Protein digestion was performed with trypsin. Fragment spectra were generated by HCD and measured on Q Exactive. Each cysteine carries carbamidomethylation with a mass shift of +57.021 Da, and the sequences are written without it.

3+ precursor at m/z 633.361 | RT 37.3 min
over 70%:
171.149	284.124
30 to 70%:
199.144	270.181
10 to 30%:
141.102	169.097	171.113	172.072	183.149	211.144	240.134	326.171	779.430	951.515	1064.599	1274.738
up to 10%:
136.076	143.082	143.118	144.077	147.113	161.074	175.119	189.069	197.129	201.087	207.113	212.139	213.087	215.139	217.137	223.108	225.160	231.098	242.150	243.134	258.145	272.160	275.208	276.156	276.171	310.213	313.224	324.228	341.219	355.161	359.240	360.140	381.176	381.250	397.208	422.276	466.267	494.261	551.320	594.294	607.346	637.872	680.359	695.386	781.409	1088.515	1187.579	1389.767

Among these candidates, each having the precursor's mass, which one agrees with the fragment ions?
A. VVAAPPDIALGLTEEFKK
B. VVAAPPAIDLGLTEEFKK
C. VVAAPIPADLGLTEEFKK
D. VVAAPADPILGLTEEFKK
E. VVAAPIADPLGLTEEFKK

The answer is D, VVAAPADPILGLTEEFKK.

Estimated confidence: 99%
Labelled peaks: 141.10 [internal AP-CO]; 143.08 [internal AA]; 143.12 [internal VA-CO]; 147.11 [y1]; 169.10 [internal AP]; 171.11 [internal VA]; 171.15 [a2]; 183.15 [internal PI-CO]; 197.13 [internal LT-H2O]; 199.14 [b2]; 211.14 [internal PI]; 213.09 [internal DP]; 215.14 [internal LT]; 231.10 [internal TE]; 240.13 [internal AAP]; 242.15 [internal VAA]; 270.18 [b3]; 272.16 [internal GLT]; 275.21 [y2]; 276.17 [internal FK]; 284.12 [internal PAD]; 313.22 [a4]; 324.23 [internal PIL]; 326.17 [internal DPI]; 341.22 [b4]; 355.16 [internal APAD]; 360.14 [internal TEE]; 381.18 [internal PADP]; 381.25 [internal PILG]; 397.21 [internal ADPI]; 422.28 [y3]; 494.26 [internal PADPI]; 551.32 [y4]; 607.35 [internal PADPIL]; 637.87 [y11++]; 680.36 [y5]; 695.39 [y12++]; 779.43 [y14++]; 781.41 [y6]; 951.52 [y8]; 1064.60 [y9]; 1274.74 [y11]; 1389.77 [y12]